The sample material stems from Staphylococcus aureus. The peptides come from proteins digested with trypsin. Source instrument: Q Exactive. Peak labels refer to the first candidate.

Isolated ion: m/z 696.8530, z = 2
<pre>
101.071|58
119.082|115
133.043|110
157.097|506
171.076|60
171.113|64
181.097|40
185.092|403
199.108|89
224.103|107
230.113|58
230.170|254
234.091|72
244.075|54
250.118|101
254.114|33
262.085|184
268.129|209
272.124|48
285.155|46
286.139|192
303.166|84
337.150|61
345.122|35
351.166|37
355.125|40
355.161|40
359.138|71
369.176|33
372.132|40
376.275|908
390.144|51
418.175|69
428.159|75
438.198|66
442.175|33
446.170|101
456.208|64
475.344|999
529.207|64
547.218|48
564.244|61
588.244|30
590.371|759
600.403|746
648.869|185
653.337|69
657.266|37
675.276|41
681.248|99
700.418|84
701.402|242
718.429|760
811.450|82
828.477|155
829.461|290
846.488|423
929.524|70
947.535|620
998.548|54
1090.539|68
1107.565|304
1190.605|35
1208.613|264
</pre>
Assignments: 376.28 = y1 | 475.34 = y2 | 590.37 = y3 | 718.43 = y4 | 846.49 = y5 | 947.54 = y6 | 1107.57 = y7 | 1208.61 = y8 | 653.34 = y9 2+ | 185.09 = b2 | 286.14 = b3 | 446.17 = b4 | 547.22 = b5 | 675.28 = b6 | 700.42 = y4-H2O | 701.40 = y4-NH3 | 828.48 = y5-H2O | 829.46 = y5-NH3 | 929.52 = y6-H2O | 1090.54 = y7-NH3 | 1190.61 = y8-H2O | 268.13 = b3-H2O | 428.16 = b4-H2O | 529.21 = b5-H2O | 657.27 = b6-H2O | 157.10 = a2 | 418.18 = a4 | 171.11 = internal PT-CO | 181.10 = internal PT-H2O | 199.11 = internal PT | 230.11 = internal TQ | 234.09 = internal TC[Carbamidomethyl]-CO | 244.08 = internal TC[Carbamidomethyl]-H2O | 262.09 = internal TC[Carbamidomethyl] | 359.14 = internal PTC[Carbamidomethyl] | 372.13 = internal C[Carbamidomethyl]TQ-H2O | 390.14 = internal C[Carbamidomethyl]TQ | 588.24 = internal PTC[Carbamidomethyl]TQ | 101.07 = immonium Q | 133.04 = immonium C(cam) | 230.17 = intact tag
Suggested sequence: SPTC[Carbamidomethyl]TQQDVK[TMT6plex], 99%
Modifications: carbamidomethylation on C4 and a TMT 6/10/11-plex tag on K10
Calculated monoisotopic mass: 1391.6918 Da
Share of listed intensity explained: 80%
Bond coverage: 9 of 9
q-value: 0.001
Protein: Probable manganese-dependent inorganic pyrophosphatase (ppaC, P65752)
Species: Staphylococcus aureus
Neutral mass: 1391.691 Da